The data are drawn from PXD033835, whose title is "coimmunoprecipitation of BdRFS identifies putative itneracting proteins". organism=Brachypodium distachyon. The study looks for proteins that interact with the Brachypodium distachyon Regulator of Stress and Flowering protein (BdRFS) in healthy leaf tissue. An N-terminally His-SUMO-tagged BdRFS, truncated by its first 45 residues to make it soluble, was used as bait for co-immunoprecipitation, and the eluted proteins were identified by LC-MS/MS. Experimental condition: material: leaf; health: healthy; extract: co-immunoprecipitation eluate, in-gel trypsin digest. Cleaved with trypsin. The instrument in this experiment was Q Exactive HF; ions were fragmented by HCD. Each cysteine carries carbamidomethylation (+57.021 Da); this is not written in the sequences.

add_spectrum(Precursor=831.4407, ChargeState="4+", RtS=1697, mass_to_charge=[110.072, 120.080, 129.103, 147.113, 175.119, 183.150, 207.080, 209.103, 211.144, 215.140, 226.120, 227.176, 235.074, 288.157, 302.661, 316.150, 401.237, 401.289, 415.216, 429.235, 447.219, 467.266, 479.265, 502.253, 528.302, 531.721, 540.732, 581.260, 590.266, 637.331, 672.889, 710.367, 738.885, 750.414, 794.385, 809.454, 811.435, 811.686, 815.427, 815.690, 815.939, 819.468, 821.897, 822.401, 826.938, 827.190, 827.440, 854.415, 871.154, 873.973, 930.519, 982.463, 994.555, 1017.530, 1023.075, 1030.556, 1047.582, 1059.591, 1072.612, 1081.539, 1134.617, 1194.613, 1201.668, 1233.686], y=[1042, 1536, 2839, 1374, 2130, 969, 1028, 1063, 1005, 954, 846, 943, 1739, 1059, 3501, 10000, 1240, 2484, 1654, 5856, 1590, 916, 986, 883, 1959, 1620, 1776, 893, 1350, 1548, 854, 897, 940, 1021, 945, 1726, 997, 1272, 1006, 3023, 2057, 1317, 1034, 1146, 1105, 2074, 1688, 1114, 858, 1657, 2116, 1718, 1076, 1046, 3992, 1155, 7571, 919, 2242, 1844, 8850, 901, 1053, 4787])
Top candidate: M(+15.99)SGGDHIHAGTVVGKLEGEREITLGFVDLLR
Match confidence: probable
Modified residues: oxidation on M1
Formula: C144H236N42O46S
Precursor mass error: +5.9 ppm
Cleavages seen: 11 of 30
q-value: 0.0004
Order not fixed by the main ion series: M1-S2, G3-T11, G18-L24, G25-D28
Matched peaks: 1023.075: y18++, 401.289: y3, 1072.612: y19++, 175.119: y1, 930.519: y16++, 827.190: precursor-NH3++++, 540.732: b11++, 235.074: b2, 809.454: y14++, 827.440: precursor-NH3++++ isotope, 873.973: y15++, 531.721: b11-H2O++, 120.080: immonium F, 590.266: b12++, 819.468: y7, 401.237: y7-H2O++, 826.938: precursor-H2O++++, 994.555: y17++, 110.072: immonium H, 207.080: a2, 581.260: b12-H2O++
Looks chimeric with: SDIIVSPSILSANFAK [z=2] - 147.113: y1, 316.150: b3, 429.235: b4, 479.265: y4, 528.302: b5, 637.331: y6, 750.414: y7, 1047.582: y10, 1134.617: y11, 1233.686: y12